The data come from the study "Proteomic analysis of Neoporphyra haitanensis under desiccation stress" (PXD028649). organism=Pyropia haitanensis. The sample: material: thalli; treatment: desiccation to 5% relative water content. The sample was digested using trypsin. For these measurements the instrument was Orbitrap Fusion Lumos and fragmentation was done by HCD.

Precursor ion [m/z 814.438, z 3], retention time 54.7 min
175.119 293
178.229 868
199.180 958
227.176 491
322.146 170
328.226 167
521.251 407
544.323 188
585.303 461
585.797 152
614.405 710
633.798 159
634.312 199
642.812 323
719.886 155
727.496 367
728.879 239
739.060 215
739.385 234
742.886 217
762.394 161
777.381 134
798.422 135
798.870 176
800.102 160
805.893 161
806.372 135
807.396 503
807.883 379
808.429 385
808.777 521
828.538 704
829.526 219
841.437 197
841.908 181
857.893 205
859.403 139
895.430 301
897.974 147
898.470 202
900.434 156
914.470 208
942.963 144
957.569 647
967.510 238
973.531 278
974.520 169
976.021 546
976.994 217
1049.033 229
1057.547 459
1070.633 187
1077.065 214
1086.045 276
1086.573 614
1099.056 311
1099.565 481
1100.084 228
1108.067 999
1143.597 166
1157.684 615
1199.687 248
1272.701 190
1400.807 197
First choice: LITYGVLAGDKDSIETIGIIGVR plus a calcium ion in place of two protons (+37.947 Da), site not determined, good, 90%
Measured neutral mass: 2440.292 Da
What each peak is:
y(1)+ 175.119
a(2)+ 199.180
b(2)+ 227.176
b(3)+ 328.226
b(11)++ 585.303
y(6)+ 614.405
b(12)-H2O++ 633.798
b(12)++ 642.812
y(7)+ 727.496
y(14)++ 777.381
b(15)-NH3++ 798.870
y(15)++ 805.893
b(15)++ 807.396
prec-H2O+++ 808.429
prec-NH3+++ 808.777
y(8)+ 828.538
y(16)++ 841.437
y(17)++ 897.974
y(17)++ isotope 898.470
b(17)++ 914.470
b(18)++ 942.963
y(9)+ 957.569
y(19)-NH3++ 967.510
y(19)++ 976.021
y(20)-NH3++ 1049.033
y(20)++ 1057.547
y(21)-H2O++ 1099.056
y(21)-NH3++ 1099.565
y(21)++ 1108.067
y(11)+ 1157.684
y(12)+ 1272.701
y(13)+ 1400.807